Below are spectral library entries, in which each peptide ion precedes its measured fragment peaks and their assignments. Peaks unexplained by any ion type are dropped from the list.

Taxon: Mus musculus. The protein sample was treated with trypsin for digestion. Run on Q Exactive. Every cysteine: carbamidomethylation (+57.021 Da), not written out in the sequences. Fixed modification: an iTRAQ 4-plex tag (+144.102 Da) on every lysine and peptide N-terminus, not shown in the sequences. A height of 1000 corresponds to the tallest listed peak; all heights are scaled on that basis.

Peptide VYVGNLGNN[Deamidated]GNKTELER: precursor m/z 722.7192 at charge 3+
<peaks>
112.087|71 <imm(R-NH3)>
136.076|189 <imm(Y)>
145.109|520 <intact tag>
158.093|48 <y1-NH3>
172.072|110 <internal-GN>
175.119|531 <y1>
216.182|151 <a1>
235.144|219 <internal-YV-CO>
244.177|252 <b1>
263.139|106 <internal-YV>
271.140|78 <internal-VGN>
285.156|27 <internal-GNL>
304.161|44 <y2>
379.245|26 <a2>
407.241|209 <b2>
417.246|137 <y3>
460.271|24 <y6 2+>
478.315|70 <a3>
506.310|139 <b3>
517.291|60 <y7 2+>
536.799|28 <y8-H2O 2+>
537.291|23 <y8-NH3 2+>
545.803|1000 <y8 2+>
563.331|66 <b4>
603.315|120 <y9 2+>
647.336|66 <y5>
649.380|24 <a5>
660.338|54 <y10 2+>
677.375|216 <b5>
688.847|65 <y11 2+>
745.389|41 <y12 2+>
821.912|44 <y14-H2O 2+>
830.918|79 <y14 2+>
831.423|111 <y14 2+ iso1>
1073.568|46 <y8-NH3>
1090.597|208 <y8>
1188.599|24 <y9-NH3>
1205.621|51 <y9>
1206.624|51 <y9 iso1>
1319.666|48 <y10>
1376.685|58 <y11>
</peaks>
Confidence in the match: 0.99